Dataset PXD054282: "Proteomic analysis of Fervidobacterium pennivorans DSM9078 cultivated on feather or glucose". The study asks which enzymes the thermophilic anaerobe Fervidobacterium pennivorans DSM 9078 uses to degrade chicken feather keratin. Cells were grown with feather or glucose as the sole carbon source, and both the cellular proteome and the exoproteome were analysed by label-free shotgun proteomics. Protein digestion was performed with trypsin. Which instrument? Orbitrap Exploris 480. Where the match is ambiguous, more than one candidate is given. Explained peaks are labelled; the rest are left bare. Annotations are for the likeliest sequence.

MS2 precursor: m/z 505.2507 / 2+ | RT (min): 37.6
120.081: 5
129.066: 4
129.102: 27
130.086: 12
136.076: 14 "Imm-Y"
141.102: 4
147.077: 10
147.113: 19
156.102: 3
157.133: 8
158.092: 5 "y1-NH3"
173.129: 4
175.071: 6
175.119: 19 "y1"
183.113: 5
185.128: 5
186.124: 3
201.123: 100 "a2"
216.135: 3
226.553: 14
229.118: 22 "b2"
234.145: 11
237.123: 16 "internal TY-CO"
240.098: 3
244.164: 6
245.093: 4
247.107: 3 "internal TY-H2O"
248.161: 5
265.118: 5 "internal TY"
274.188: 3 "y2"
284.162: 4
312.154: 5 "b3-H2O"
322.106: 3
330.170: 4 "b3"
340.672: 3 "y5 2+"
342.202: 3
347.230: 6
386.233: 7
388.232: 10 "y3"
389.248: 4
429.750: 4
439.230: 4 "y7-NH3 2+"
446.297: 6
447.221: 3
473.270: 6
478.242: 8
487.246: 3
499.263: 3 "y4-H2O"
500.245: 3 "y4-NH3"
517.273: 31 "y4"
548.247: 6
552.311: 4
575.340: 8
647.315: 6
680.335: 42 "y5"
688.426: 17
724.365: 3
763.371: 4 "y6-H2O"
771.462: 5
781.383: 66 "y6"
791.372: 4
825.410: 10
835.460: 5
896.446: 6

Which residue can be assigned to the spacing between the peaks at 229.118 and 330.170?
Measured gap 101.052 versus residue mass 101.048: a match to threonine (T).

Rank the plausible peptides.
{"DLTYENVR": "very strong"}

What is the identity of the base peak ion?
At m/z 201.123: a2, corresponding to the first 2 residues (DL), charge 1+, minus CO.

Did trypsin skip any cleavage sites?
Missed sites: 0.

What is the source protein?
Amidohydrolase, imidazolonepropionase (Ferpe_0662, H9UB97), residues 281 to 288.

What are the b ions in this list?
b2 and b3.